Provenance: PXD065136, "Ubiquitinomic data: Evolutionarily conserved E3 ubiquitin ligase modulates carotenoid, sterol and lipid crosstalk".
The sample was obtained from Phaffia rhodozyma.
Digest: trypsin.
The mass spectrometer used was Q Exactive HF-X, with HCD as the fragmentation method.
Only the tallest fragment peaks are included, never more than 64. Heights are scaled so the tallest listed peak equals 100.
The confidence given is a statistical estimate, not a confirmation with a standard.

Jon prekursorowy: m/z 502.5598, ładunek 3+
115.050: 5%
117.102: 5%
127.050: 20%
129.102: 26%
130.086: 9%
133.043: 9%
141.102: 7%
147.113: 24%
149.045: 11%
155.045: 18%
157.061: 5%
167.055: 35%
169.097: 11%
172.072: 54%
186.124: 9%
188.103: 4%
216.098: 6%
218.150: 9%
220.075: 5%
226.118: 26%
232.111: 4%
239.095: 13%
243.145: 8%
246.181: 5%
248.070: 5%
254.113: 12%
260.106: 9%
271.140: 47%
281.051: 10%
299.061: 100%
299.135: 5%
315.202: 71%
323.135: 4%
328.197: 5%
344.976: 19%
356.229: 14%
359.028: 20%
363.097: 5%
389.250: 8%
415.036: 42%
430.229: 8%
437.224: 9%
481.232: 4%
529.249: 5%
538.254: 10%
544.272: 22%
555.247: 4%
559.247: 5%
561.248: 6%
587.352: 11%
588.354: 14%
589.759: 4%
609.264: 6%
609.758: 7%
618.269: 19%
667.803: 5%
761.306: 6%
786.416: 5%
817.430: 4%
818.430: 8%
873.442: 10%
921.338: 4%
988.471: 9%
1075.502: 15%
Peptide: GNVC[Carbamidomethyl]SDSK[GG]NDPAK - 99%
Modified residues: carbamidomethylation on C4 and a diglycine remnant of ubiquitin on K8
Molecular formula: C58H96N20O25S
Precursor mass error: -0.0 ppm
Bond coverage: 11 of 12
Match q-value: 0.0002
Precursor neutral mass: 1504.658 Da
Stretches of unproven order: G1-N2
Fragment annotation: 315.202 y3; 172.072 b2; 271.140 b3; 129.102 y1-18; 147.113 y1; 544.272 y5; 618.269 y10(2+); 155.045 b2-17; 1075.502 y9; 254.113 b3-17; 169.097 internal PA; 873.442 y7; 538.254 y9(2+); 218.150 y2; 133.043 Imm-C(cam); 437.224 y7(2+); 988.471 y8; 130.086 y1-17; 260.106 internal VC[Carbamidomethyl]; 430.229 y4; 243.145 a3; 609.758 y10-17(2+); 141.102 internal PA-28; 609.264 y10-18(2+); 363.097 internal C[Carbamidomethyl]SD; 248.070 internal C[Carbamidomethyl]S; 667.803 y11(2+); 220.075 internal C[Carbamidomethyl]S-28; 786.416 y6; 559.247 internal DSK[GG]N; 529.249 y9-18(2+); 232.111 internal VC[Carbamidomethyl]-28